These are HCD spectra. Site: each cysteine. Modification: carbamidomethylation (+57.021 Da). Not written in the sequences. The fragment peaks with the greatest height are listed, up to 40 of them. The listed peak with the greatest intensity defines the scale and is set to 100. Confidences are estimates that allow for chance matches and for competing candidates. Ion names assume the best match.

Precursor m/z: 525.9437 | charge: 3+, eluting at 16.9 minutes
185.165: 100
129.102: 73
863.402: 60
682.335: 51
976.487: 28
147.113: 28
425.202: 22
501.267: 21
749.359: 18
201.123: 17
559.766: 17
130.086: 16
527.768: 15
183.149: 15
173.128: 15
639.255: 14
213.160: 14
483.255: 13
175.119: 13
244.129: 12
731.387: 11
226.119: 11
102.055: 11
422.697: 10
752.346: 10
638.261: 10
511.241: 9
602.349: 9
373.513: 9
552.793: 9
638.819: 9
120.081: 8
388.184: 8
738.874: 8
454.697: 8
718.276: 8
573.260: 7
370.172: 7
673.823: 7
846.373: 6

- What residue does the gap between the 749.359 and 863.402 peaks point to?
  The interval measures 114.043 and matches asparagine (N), residue mass 114.043.

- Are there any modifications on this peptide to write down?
  No.

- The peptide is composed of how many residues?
  15 amino acid residues.

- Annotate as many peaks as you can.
    147.113 y1+ +K
  749.359 y7+
  863.402 y8+ +N
  976.487 y9+ +I
  552.793 y10++ +K
  638.819 y12++ +GD
  682.335 y13++ +S
  738.874 y14++ +I
  213.160 b2+ +VI
  129.102 y1-H2O+
  130.086 y1-NH3+
  201.123 y4-NH3++
  846.373 y8-NH3+
  673.823 y13-NH3++
  185.165 a2+
  244.129 internal DK
  388.184 internal SGDK

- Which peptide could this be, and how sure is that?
  VISGDKINGNCTGIK
Assignment confidence: 0.99

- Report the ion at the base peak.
  The ion observed at m/z 185.165 is a2+. It represents the first 2 residues (VI), charge 1+, minus CO.

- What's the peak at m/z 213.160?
  The ion b2+ accounts for m/z 213.160: the first 2 residues (VI), charge 1+.

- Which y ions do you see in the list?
  y1, y7, y8, y9, y10, y12, y13 and y14.

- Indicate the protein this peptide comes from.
  Pancreatic alpha-amylase (AMY2A, P04746), residues 467 to 481 (not unique: other genes encoding it, 4).